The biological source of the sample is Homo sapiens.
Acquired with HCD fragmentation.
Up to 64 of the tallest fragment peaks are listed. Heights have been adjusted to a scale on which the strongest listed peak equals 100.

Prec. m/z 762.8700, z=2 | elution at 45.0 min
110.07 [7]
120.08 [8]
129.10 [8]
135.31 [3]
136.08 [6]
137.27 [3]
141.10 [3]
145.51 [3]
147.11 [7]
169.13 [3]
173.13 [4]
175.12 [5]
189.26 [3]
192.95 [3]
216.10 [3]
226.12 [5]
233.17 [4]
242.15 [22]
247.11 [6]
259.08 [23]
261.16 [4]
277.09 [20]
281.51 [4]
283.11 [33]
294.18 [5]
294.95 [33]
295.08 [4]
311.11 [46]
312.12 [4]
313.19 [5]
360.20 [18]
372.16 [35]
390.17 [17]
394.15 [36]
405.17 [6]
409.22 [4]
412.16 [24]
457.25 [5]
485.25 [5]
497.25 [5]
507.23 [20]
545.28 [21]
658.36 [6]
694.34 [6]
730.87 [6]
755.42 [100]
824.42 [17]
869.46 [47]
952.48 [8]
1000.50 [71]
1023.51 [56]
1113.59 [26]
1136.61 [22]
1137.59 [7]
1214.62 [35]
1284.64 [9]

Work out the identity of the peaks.
- 136.08: Y immonium
- 175.12: y1
- 247.11: b2-CH4SO
- 283.11: a2
- 311.11: b2
- 360.20: y4
- 394.15: b3-H2O
- 412.16: b3
- 507.23: b4-H2O
- 545.28: y6
- 658.36: y7
- 730.87: prec-CH4SO 2+
- 755.42: y8
- 869.46: y9
- 1000.50: y10
- 1113.59: y11
- 1214.62: y12

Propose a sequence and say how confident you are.
#1 M[Oxidation]YTIMNPIGQGAGR - 0.90

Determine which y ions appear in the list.
y1, y4, y6, y7, y8, y9, y10, y11 and y12.

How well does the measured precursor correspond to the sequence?
Theoretical m/z 762.8685; mass error +2.0 ppm.